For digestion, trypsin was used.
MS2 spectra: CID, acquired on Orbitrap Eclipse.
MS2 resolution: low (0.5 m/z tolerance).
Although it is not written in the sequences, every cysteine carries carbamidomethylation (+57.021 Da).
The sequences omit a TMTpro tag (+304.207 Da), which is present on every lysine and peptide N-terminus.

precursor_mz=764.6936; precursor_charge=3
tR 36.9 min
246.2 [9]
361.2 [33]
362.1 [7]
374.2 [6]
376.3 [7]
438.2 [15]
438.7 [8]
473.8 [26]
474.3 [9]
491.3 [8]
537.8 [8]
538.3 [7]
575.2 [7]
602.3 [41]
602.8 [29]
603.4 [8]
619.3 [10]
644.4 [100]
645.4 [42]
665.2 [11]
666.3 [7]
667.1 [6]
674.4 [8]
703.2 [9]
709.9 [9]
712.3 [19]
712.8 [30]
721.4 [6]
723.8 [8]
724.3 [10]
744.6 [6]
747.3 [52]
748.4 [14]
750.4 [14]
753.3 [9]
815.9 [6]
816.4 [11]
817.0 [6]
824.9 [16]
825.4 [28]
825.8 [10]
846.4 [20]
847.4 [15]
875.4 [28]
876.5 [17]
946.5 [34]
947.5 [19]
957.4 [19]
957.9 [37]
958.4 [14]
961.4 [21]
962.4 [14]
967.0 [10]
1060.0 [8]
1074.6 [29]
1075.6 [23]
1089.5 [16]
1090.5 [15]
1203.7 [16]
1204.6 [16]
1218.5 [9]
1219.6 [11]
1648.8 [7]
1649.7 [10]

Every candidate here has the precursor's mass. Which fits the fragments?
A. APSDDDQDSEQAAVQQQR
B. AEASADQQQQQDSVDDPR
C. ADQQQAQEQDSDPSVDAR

Selected: C, ADQQQAQEQDSDPSVDAR.

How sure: 0.99
Identified fragments:
- y2, 246.2
- y3, 361.2
- y6, 644.4
- y8, 846.4
- y9, 961.4
- y10, 1089.5
- y11, 1218.5
- b1, 376.3
- b2, 491.3
- b3, 619.3
- b4, 747.3
- b4^2, 374.2
- b5, 875.4
- b5^2, 438.2
- b6, 946.5
- b6^2, 473.8
- b7, 1074.6
- b7^2, 537.8
- b8, 1203.7
- b10^2, 724.3
- b12, 1648.8
- b12^2, 825.4
- b17^2, 1060.0
- b12-18^2, 815.9
- b15-18^2, 957.9
- b3-17 or b8^2, 602.3
- y3 isotope, 362.1
- y6 isotope, 645.4
- b4 isotope, 748.4
- b5 isotope, 876.5
- b6 isotope, 947.5
- y9 isotope, 962.4
- b7 isotope, 1075.6